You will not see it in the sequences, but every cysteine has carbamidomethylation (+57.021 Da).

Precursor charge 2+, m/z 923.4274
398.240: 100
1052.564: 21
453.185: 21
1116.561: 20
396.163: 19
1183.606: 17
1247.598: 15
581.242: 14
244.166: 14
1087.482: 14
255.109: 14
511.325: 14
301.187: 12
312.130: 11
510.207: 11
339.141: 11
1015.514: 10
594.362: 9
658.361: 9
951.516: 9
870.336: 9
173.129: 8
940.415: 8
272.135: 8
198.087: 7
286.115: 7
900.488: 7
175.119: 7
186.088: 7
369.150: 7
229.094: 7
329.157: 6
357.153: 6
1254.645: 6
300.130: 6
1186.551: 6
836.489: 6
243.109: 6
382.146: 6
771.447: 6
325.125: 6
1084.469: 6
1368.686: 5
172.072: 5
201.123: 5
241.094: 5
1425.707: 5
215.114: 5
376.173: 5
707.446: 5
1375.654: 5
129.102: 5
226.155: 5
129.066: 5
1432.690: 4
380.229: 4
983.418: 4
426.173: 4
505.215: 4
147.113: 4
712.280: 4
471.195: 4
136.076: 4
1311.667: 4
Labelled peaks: b2 at 129.066, y1-H2O at 129.102, y1 at 147.113, internal GGG at 172.072, b3 at 186.088, a4 at 215.114, y2-H2O at 226.155, internal GGGG at 229.094, b4 at 243.109, y2 at 244.166, a5 at 272.135, b5 at 300.130, y3 at 301.187, a6 at 329.157, b6-H2O at 339.141, b6 at 357.153, y4-H2O at 380.229, b7-H2O at 396.163, y4 at 398.240, b8-H2O at 453.185, b8 at 471.195, b9-H2O at 510.207, y5 at 511.325, b10-H2O at 581.242, y6-CH4SO at 594.362, y6 at 658.361, y7-CH4SO at 707.446, b11-H2O at 712.280, y7 at 771.447, y8-CH4SO at 836.489, y8 at 900.488, y9-CH4SO at 951.516, y9 at 1015.514, y10-CH4SO at 1052.564, y10 at 1116.561, y11-CH4SO at 1183.606, y11 at 1247.598, y12-CH4SO at 1254.645, y13-CH4SO at 1311.667, y14-CH4SO at 1368.686, y13 at 1375.654, y15-CH4SO at 1425.707, y14 at 1432.690
Leading candidate: GAGGGGGGGAMTDEIM(ox)LPGPK (prob. 0.99)
Elemental formula: C75H124N22O28S2
Mass error: +0.3 ppm
Share of listed intensity explained: 76%
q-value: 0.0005
Order not shown by the fragments: G1-A2, G9-A10

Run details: The study's record names Spodoptera frugiperda and Trichoplusia ni. Sample conditions: strain: Sf21; material: cells; extract: tryptic peptides, high pH reversed-phase prefractionated; method: MaxQuant Andromeda peak list, HCD FTMS. Proteolysis: trypsin. Note that fragments of known charge are reported as if singly charged.